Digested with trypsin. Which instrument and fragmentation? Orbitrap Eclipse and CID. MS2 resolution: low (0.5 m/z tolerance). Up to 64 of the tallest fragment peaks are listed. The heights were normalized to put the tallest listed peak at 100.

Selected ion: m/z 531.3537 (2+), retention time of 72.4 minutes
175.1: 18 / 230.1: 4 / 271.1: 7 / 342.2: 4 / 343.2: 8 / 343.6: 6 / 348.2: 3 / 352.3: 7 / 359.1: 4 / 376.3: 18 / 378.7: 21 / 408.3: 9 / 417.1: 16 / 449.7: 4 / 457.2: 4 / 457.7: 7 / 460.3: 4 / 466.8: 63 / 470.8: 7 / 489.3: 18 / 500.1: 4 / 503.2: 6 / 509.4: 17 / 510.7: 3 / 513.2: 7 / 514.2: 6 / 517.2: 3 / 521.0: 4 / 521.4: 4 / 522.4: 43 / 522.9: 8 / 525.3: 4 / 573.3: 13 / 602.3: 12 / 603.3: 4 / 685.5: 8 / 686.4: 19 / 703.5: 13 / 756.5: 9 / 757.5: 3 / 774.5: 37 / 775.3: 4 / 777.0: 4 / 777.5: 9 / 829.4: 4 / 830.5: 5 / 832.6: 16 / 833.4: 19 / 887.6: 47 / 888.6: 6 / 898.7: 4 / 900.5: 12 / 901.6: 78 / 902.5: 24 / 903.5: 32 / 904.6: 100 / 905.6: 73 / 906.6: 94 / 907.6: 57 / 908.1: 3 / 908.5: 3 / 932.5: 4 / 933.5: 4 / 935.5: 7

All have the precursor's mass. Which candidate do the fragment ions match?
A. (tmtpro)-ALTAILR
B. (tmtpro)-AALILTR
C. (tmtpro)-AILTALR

Choice C ((tmtpro)-AILTALR). Matched b and y ions by option: 8 for A, 5 for B and 12 for C.

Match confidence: fairly confident, 95%
Peak identities:
ion	m/z
b6+	887.6
parent-H2O++	522.4
b5+	774.5
y6+	686.4
b1+	376.3
y1+	175.1
b2+	489.3
b4+	703.5
y5+	573.3
b3+	602.3
b5-H2O+	756.5
b4-H2O+	685.5
y2-NH3+	271.1
b6+ isotope	888.6
y3+	359.1
y3-NH3+	342.2
b3+ isotope	603.3
y4+	460.3
b5-H2O+ isotope	757.5
a1+	348.2